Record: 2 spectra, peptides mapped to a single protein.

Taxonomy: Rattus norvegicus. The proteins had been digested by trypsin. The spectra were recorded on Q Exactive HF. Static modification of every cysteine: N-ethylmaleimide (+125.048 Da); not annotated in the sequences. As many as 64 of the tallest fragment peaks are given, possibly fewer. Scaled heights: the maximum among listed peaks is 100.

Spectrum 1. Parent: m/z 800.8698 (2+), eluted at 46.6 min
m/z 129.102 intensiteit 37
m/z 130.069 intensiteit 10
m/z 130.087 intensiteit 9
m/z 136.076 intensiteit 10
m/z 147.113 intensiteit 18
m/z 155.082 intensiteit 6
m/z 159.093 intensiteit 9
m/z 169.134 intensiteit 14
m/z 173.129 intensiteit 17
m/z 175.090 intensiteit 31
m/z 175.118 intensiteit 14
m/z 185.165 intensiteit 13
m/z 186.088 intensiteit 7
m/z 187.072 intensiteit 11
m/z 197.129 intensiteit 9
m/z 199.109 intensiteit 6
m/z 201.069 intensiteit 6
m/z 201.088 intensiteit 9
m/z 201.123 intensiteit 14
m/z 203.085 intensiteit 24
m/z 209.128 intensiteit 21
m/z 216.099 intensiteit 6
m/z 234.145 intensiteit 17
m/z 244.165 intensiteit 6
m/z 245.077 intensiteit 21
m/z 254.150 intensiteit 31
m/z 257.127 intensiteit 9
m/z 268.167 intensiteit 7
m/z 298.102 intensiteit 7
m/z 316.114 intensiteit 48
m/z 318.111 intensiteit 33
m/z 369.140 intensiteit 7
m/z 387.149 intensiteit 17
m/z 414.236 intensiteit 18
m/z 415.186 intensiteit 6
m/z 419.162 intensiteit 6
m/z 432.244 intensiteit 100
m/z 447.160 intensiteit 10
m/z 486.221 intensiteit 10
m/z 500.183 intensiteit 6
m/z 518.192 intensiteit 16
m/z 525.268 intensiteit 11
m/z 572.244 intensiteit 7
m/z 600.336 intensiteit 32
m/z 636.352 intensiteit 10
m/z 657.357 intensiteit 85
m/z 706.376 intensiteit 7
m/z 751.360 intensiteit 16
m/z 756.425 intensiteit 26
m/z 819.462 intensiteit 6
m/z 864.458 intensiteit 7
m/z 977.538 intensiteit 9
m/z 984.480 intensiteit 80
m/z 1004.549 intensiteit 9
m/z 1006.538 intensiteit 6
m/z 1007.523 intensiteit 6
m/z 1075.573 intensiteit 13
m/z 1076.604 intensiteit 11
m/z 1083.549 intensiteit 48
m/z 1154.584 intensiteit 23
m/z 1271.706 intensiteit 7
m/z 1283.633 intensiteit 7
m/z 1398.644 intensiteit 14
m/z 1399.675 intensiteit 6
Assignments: 147.11 y1 +K; 234.15 y2 +S; 432.24 y4 +PT; 600.34 y6 +PA; 657.36 y7 +G; 756.43 y8 +V; 984.48 y9 +C; 1083.55 y10 +V; 1154.58 y11 +A; 1283.63 y12 +E; 1398.64 y13 +D; 203.09 b2 +MA; 318.11 b3 +D; 518.19 b5 +EA; 129.10 y1-H2O; 130.09 y1-NH3; 414.24 y4-H2O; 500.18 b5-H2O; 175.09 a2; 155.08 internal GP; 187.07 internal AD; 199.11 internal PT; 201.09 internal EA; 245.08 internal DE; 254.15 internal VGP; 298.10 internal ADE-H2O; 316.11 internal ADE; 387.15 internal ADEA
Candidate: MADEAVCVGPAPTSK (confidence 99%)

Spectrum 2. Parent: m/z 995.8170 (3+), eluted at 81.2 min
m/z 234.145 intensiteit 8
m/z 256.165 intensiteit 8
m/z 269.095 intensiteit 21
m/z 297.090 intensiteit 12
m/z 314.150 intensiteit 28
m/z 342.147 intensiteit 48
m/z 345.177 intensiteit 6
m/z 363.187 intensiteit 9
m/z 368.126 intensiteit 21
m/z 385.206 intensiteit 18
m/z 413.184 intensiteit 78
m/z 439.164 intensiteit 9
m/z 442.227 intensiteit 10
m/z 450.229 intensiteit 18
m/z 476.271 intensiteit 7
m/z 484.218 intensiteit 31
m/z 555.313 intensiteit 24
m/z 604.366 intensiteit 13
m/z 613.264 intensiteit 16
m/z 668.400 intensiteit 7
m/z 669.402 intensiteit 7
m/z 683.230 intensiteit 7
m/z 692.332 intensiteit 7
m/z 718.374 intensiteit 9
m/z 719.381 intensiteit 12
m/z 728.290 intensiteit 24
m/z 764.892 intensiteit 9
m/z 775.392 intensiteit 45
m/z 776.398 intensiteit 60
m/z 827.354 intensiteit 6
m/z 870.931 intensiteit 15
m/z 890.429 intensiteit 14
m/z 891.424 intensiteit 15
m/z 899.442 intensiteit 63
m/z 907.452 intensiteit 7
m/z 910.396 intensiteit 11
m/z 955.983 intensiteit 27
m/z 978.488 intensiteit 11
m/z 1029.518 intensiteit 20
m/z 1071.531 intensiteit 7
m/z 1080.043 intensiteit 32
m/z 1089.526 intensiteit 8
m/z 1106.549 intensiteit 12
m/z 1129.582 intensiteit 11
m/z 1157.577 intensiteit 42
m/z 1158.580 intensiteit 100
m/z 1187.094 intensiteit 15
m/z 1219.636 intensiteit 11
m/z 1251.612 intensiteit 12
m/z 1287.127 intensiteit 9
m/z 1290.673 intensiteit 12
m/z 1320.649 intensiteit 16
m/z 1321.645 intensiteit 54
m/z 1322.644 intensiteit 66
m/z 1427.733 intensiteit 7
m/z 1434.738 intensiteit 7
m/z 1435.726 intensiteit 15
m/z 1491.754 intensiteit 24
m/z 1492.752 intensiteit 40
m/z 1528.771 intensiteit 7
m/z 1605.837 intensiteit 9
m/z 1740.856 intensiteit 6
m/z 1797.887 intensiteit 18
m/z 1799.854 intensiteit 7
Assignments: 234.15 y2 +SK; 363.19 y3 +E; 476.27 y4 +I; 604.37 y5 +K; 907.45 y8 +MGD; 978.49 y9 +A; 1106.55 y10 +Q; 1219.64 y11 +I; 1290.67 y12 +A; 1427.73 y13 +H; 1528.77 y14 +T; 764.89 y14²⁺; 1740.86 y16 +PD; 870.93 y16²⁺; 1797.89 y17 +G; 899.44 y17²⁺; 955.98 y18²⁺ +I; 1029.52 y19²⁺ +F; 1080.04 y20²⁺ +T; 1129.58 y21²⁺ +V; 1187.09 y22²⁺ +D; 1251.61 y23²⁺ +E; 1287.13 y24²⁺ +A; 1322.64 y25²⁺ +A; 342.15 b2 +CL; 413.18 b3 +A; 484.22 b4 +A; 613.26 b5 +E; 728.29 b6 +D; 827.35 b7 +V; 345.18 y3-H2O; 890.43 y8-NH3; 1089.53 y10-NH3; 1071.53 y20-NH3²⁺; 910.40 b8-H2O; 314.15 a2; 891.42 y8-NH3+i
Candidate: CLAAEDVTFIGPDTHAIQAMGDKIESK (confidence 99%)
Apparently also in the isolation window: AIAELGIYPAVDPLDSTSR (2+, m/z 994.52): 256.17 b3; 385.21 b4; 450.23 y4; 555.31 b6; 668.40 b7; 775.39 y7; 1157.58 y11; 1320.65 y12

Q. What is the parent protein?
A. Propionyl-CoA carboxylase alpha chain, mitochondrial (Pcca, P14882).

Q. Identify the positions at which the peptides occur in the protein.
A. MADEAVCVGPAPTSK (114-128), CLAAEDVTFIGPDTHAIQAMGDKIESK (164-190).

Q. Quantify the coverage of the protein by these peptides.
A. Sequence coverage is 6% (42 of 737 residues).